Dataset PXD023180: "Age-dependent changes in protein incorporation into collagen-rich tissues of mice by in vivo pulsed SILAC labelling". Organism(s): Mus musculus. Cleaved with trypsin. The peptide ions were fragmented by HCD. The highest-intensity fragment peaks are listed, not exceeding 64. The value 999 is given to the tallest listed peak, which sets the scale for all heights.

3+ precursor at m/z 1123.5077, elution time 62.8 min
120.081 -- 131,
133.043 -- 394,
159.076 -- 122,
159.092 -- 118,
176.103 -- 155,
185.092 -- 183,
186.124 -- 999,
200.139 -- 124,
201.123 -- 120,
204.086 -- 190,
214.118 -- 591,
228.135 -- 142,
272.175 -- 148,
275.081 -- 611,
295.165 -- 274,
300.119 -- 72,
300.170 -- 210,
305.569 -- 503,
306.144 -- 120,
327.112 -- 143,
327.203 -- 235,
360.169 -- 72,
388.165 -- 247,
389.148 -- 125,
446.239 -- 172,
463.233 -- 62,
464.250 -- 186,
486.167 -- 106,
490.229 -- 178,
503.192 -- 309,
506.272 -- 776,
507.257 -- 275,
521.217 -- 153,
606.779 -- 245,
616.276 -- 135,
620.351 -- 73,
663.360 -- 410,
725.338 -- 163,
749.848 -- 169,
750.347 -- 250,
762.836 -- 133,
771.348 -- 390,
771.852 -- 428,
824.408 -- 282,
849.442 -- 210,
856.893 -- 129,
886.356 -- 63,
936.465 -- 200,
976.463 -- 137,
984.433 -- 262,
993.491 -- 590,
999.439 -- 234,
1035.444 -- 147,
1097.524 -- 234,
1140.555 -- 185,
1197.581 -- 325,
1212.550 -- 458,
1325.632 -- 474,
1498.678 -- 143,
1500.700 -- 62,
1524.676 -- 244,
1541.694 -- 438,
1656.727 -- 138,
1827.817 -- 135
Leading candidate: NVLTC(+57.02)HVC(+57.02)LDIC(+57.02)NIDPSC(+57.02)GFGSWRPSFR(+0.98)
P(correct): 70%
Alternative assignments: NVLTC(+57.02)HVC(+57.02)LDIC(+57.02)NIDPSC(+57.02)GFGSWR(+0.98)PSFR, 20%
Protein: Collagen alpha-3(VI) chain (Col6a3, E9PWQ3); Protein's organism: Mus musculus; Measured neutral mass: 3367.501 Da
Peak labels (first sequence): F immonium at 120.081, C(cam) immonium at 133.043, y1-NH3 at 159.076, W immonium at 159.092, y1 at 176.103, internal-PS at 185.092, a2 at 186.124, internal-NI-CO at 200.139, b2 at 214.118, internal-NI at 228.135, internal-C(+57.02)N at 275.081, internal-DPS at 300.119, y2-NH3 at 306.144, b3 at 327.203, internal-IC(+57.02)N at 388.165, internal-C(+57.02)LD at 389.148, y4-NH3 at 490.229, internal-DIC(+57.02)N at 503.192, y4 at 507.257, b10++ at 606.779, y5 at 663.360, b6 at 725.338, y13-NH3++ at 762.836, y13++ at 771.348, y13++ isotope at 771.852, b7 at 824.408, y6 at 849.442, b14++ at 856.893, y7 at 936.465, y8-NH3 at 976.463, b8 at 984.433, y8 at 993.491, b9 at 1097.524, y9 at 1140.555, y10 at 1197.581, b10 at 1212.550, b11 at 1325.632, y13-NH3 at 1524.676, y13 at 1541.694, y14 at 1656.727, b15 at 1827.817